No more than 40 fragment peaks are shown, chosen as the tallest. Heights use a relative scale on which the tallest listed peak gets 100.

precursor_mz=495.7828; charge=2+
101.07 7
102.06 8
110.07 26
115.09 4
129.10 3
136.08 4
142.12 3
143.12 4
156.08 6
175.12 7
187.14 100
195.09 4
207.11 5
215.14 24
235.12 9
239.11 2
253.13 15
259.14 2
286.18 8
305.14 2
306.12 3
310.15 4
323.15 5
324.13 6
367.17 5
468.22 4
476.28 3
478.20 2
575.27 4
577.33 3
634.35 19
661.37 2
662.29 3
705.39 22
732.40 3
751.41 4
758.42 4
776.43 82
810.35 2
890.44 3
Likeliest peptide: TIAAGTTVTR
Confidence: almost certain, 99%
PTMs: none
Calculated mass: 989.5506 Da
Matched intensity: 64%
Bonds covered: 6 of 9
Precursor neutral mass: 989.551 Da
Fragment annotation:
101.07 7 none
102.06 8 none
110.07 26 none
115.09 4 none
129.10 3 none
136.08 4 none
142.12 3 none
143.12 4 none
156.08 6 none
175.12 7 y1
187.14 100 a2
195.09 4 none
207.11 5 none
215.14 24 b2
235.12 9 none
239.11 2 none
253.13 15 none
259.14 2 y2-NH3
286.18 8 b3
305.14 2 none
306.12 3 none
310.15 4 none
323.15 5 none
324.13 6 none
367.17 5 none
468.22 4 none
476.28 3 y4
478.20 2 none
575.27 4 none
577.33 3 y5
634.35 19 y6
661.37 2 none
662.29 3 none
705.39 22 y7
732.40 3 none
751.41 4 none
758.42 4 y8-H2O
776.43 82 y8
810.35 2 none
890.44 3 none

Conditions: Protease: trypsin. Fragmentation = HCD.